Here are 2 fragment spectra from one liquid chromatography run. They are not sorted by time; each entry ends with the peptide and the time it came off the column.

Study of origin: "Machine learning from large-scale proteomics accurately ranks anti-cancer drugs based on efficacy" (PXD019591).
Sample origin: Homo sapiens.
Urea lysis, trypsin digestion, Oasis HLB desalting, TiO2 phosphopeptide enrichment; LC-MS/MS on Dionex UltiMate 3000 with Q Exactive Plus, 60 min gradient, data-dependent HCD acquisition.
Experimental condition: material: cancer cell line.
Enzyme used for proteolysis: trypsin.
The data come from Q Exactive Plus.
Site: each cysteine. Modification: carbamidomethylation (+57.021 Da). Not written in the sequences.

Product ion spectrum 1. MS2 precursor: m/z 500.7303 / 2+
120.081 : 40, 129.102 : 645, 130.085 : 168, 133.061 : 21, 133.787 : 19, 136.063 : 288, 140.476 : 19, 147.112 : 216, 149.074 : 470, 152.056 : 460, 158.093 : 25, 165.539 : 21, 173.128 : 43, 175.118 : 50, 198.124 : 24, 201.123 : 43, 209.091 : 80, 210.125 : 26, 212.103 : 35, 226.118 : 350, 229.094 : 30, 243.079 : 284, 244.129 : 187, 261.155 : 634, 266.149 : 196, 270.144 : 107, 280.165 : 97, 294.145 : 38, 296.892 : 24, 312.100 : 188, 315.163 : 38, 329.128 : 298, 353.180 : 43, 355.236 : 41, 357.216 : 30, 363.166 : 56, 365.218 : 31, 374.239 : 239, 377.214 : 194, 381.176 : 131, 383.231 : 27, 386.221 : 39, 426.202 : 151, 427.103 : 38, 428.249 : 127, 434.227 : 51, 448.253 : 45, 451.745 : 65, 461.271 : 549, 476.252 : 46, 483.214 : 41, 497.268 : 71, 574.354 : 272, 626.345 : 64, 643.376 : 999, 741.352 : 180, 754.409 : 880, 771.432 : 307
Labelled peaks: {"147.112": "y1", "261.155": "y2", "374.239": "y3", "461.271": "y4", "574.354": "y5", "741.352": "y6", "427.103": "b3", "129.102": "y1-18", "130.085": "y1-17", "244.129": "y2-17", "357.216": "y3-17", "643.376": "y6-98", "771.432": "y7-98", "386.221": "y7-98^2", "426.202": "y7-18^2", "243.079": "b2-17", "329.128": "b3-98", "451.745": "precursor-98^2", "173.128": "internal LS-28", "201.123": "internal LS", "315.163": "internal SLN", "428.249": "internal LSLN"}
Top hit: MQS(ph)LSLNK
Posterior probability: 0.99
RT (min): 41.4

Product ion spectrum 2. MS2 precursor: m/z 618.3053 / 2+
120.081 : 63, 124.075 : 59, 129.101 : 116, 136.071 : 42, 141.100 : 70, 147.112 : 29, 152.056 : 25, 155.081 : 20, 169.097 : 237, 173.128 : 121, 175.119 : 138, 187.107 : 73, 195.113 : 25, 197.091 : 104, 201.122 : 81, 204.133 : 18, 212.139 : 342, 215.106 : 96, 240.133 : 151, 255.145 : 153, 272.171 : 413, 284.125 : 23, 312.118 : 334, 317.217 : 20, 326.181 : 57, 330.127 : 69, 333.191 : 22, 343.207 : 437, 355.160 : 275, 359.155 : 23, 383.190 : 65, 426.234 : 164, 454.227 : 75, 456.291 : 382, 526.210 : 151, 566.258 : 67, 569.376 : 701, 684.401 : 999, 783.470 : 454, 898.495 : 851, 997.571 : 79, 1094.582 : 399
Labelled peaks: {"175.119": "y1", "272.171": "y2", "343.207": "y3", "456.291": "y4", "569.376": "y5", "684.401": "y6", "783.470": "y7", "898.495": "y8", "997.571": "y9", "255.145": "y2-17", "326.181": "y3-17", "240.133": "b3-98", "355.160": "b4-98", "454.227": "b5-98", "169.097": "internal AP", "330.127": "internal DVD"}
Top hit: AS(ph)VDVDLLAPR
Posterior probability: 0.99
RT (min): 58.1